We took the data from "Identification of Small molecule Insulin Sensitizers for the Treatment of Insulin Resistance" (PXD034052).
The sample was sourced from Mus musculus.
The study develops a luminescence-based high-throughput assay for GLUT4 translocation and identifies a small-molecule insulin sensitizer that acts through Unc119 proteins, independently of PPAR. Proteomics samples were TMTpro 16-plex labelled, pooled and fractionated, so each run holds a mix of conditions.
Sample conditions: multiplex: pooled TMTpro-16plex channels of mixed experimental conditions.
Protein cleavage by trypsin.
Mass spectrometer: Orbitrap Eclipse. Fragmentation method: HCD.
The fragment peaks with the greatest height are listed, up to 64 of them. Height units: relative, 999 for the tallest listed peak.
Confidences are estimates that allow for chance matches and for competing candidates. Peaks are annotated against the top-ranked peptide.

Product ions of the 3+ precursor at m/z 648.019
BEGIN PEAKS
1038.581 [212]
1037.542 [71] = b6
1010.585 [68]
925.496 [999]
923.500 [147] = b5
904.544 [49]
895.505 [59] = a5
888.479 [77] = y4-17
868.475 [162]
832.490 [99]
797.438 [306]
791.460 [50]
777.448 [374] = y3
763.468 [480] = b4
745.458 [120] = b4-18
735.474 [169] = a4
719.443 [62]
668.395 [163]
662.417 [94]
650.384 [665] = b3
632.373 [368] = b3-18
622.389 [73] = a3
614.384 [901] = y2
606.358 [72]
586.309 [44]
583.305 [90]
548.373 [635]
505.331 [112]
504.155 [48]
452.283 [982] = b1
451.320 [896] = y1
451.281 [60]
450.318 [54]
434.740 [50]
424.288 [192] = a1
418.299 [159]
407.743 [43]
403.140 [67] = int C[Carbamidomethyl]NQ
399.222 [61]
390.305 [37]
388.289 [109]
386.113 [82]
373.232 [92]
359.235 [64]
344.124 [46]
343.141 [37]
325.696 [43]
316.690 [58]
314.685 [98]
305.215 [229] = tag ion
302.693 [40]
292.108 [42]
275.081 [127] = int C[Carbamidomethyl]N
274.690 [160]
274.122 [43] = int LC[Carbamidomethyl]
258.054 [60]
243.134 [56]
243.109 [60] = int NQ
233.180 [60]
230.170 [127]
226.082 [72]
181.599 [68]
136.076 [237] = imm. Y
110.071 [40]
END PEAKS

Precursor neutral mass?
By the relation M = (m/z − 1.00728) × 3, M is 1941.035 Da.

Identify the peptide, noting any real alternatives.
- [TMTpro]-FPTLC[Carbamidomethyl]NQYYK[TMTpro] (99%)

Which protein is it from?
Exportin-4 (Xpo4, Q9ESJ0), residues 973 to 982.

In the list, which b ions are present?
b1, b3, b4, b5 and b6.